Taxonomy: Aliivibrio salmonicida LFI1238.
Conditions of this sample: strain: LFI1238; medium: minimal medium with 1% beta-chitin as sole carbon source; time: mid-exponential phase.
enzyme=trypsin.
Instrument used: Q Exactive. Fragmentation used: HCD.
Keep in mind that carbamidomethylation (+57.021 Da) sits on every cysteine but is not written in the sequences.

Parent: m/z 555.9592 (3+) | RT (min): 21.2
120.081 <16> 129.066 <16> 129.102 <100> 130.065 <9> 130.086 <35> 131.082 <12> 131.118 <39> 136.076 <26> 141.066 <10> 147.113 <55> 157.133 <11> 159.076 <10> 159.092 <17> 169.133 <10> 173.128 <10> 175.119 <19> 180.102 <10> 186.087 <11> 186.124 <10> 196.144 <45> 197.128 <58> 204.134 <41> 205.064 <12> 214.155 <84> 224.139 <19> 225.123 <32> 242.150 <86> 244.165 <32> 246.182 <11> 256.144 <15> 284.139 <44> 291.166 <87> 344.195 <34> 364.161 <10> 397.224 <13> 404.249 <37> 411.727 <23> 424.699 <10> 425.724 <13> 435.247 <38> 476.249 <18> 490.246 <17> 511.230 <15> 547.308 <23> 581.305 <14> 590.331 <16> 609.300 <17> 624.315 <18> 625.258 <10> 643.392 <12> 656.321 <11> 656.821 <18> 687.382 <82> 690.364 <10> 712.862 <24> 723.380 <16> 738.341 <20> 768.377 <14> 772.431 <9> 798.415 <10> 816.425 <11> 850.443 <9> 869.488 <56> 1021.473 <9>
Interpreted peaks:
- y(1) +K, 147.113
- y(2) +G, 204.134
- y(3) +S, 291.166
- y(4) +I, 404.249
- y(5) +W, 590.331
- y(6) +P, 687.382
- y(6) 2+, 344.195
- y(7) +E, 816.425
- y(11) 2+, 656.321
- y(12) 2+ +L, 712.862
- b(2) +IQ, 242.150
- b(7), 850.443
- b(7) 2+, 425.724
- b(8) 2+ +E, 490.246
- y(1)-H2O, 129.102
- y(1)-NH3, 130.086
- y(2)-H2O, 186.124
- y(7)-H2O, 798.415
- y(13)-NH3 2+, 768.377
- b(2)-H2O, 224.139
- b(2)-NH3, 225.123
- a(2), 214.155
- internal-PW-CO, 256.144
- internal-PW, 284.139
- internal-HEP, 364.161
- internal-PWI, 397.224
- immonium W, 159.092
Sequence: IQLKDDHEPWISGK
Confidence: 99%
Mods: none | Error: +2.1 ppm | Intensity explained: 57% | Cleavages seen: 9 of 13 | Protein match: Exported protein (VSAL_II0168, B6EQF0) | Location: 210-223 | Neutral mass: 1664.856 Da | Residues the ladder does not order: I1-Q2, K4-H7